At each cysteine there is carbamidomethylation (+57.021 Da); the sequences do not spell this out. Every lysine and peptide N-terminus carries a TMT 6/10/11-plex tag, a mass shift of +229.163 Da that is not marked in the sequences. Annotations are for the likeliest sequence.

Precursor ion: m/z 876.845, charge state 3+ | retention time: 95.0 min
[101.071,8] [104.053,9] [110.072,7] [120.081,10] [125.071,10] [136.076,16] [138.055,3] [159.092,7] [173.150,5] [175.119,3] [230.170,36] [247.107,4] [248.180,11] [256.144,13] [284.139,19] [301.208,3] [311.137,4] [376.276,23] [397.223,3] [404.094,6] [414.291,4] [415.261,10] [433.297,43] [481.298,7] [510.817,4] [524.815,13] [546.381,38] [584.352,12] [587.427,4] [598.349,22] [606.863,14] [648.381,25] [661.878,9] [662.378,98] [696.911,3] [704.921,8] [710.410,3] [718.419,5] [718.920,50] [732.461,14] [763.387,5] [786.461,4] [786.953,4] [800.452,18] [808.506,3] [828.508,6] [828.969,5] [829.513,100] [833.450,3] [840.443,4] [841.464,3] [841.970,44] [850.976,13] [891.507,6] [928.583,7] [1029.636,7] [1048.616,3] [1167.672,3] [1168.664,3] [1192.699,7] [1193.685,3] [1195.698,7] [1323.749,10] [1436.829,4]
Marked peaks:
376.276  y1+ +K
433.297  y2+ +G
546.381  y3+ +L
732.461  y4+ +W
829.513  y5+ +P
415.261  y5++
928.583  y6+ +V
1029.636  y7+ +T
1192.699  y8+ +Y
587.427  b1+ +K
481.298  b4++ +TLC
1048.616  b5+ +S
524.815  b5++
1195.698  b6+ +F
598.349  b6++
1323.749  b7+ +Q
662.378  b7++
1436.829  b8+ +I
718.920  b8++
800.452  b9++ +Y
850.976  b10++ +T
710.410  b8-NH3++
841.970  b10-H2O++
891.507  b11-H2O++
256.144  internal PW-CO
284.139  internal PW
397.223  internal PWL
101.071  Imm-Q
120.081  Imm-F
136.076  Imm-Y
159.092  Imm-W
230.170  intact tag
Call: KTLCSFQIYTVPWLGK
Assignment confidence: 0.99
Modifications: only the fixed ones
Calculated monoisotopic mass: 2627.5118 Da
Cleavages seen: 13 of 15
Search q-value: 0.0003
Protein's organism: Canis lupus
Observed mass: 2627.513 Da
Order not fixed by the main ion series: T2-C4

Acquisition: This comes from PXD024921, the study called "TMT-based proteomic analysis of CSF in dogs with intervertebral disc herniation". Organism(s): Canis lupus familiaris. Conditions of this sample: material: cerebrospinal fluid; multiplexed groups: intervertebral disc herniation and healthy control, with pooled internal standard. Proteolysis was carried out with trypsin. The instrument in this experiment was Q Exactive Plus.